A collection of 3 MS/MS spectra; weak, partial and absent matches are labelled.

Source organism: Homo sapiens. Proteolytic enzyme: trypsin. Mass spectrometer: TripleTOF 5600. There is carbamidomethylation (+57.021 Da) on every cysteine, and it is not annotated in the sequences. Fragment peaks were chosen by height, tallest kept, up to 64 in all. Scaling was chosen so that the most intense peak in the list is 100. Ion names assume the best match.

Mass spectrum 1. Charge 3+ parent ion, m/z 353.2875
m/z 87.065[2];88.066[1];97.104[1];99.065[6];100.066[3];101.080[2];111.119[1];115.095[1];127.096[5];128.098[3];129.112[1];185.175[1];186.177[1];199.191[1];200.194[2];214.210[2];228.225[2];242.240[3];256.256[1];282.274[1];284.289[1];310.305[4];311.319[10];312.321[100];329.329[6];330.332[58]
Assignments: no assignments
Best candidate: no peptide assigned
Precursor neutral mass: 1056.841 Da

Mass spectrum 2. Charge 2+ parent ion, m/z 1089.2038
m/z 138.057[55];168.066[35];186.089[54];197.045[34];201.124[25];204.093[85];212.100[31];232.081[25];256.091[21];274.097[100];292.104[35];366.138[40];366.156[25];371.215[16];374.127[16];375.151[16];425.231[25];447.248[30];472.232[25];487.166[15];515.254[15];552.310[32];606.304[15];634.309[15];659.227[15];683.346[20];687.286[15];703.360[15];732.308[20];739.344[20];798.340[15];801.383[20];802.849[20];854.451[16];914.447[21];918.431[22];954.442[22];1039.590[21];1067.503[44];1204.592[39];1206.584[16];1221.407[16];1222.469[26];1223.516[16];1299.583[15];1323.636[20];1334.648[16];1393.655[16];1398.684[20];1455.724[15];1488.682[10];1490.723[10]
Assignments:
- 425.231: b4-H2O
Best candidate: LLESVVVLTLALLEILVALR - toss-up, 50%
Precursor neutral mass: 2176.393 Da

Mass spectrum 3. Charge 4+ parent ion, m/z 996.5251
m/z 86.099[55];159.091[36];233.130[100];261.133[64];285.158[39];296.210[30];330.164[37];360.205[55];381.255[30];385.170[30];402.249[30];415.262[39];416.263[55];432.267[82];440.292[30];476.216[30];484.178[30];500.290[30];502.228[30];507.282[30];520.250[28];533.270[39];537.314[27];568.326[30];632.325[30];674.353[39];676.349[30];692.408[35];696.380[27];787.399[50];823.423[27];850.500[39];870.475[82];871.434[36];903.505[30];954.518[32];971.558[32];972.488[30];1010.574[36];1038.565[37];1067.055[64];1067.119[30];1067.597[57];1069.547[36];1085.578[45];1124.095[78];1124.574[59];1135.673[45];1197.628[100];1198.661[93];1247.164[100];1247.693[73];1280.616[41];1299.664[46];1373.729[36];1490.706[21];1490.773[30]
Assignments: no assignments
Best candidate: no confident match
Precursor neutral mass: 3982.071 Da